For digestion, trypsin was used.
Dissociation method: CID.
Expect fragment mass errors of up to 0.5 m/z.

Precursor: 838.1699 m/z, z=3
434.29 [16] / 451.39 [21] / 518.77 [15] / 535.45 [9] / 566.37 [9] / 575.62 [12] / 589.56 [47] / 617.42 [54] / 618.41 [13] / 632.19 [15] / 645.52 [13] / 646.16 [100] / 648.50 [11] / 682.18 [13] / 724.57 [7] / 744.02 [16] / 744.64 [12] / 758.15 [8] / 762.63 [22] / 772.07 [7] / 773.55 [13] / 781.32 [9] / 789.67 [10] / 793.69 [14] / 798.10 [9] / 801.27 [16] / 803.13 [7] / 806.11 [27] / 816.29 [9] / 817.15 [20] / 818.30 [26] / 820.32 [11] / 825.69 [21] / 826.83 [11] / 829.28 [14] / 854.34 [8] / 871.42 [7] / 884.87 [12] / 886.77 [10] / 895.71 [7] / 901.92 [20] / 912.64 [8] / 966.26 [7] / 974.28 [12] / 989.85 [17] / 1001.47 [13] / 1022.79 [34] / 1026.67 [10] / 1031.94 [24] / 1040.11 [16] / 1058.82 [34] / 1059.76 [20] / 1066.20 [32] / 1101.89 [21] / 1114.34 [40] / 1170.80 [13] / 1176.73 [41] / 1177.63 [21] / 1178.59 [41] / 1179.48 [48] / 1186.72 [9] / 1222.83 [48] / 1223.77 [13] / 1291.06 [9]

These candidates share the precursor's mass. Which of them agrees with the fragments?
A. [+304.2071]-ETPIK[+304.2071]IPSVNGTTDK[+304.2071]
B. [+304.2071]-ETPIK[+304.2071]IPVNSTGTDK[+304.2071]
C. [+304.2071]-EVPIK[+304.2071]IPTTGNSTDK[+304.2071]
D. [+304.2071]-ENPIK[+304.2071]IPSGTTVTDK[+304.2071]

Option: B; peptide: [+304.2071]-ETPIK[+304.2071]IPVNSTGTDK[+304.2071]. How many b and y ions match? 16 for A, 21 for B, 8 for C and 9 for D.

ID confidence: almost certain
Peak identities:
m/z 434.29: b1
m/z 451.39: y1
m/z 535.45: b2
m/z 566.37: y2
m/z 589.56: b5²⁺
m/z 646.16: b6²⁺
m/z 724.57: y4
m/z 744.02: b8²⁺
m/z 801.27: b9²⁺
m/z 825.69: y5
m/z 826.83: y5 13C
m/z 884.87: y11²⁺
m/z 912.64: y6
m/z 974.28: b13²⁺
m/z 989.85: y13²⁺
m/z 1022.79: b14-H2O²⁺
m/z 1026.67: y7
m/z 1040.11: y14²⁺
m/z 1222.83: y9
m/z 1223.77: y9 13C
m/z 1291.06: b6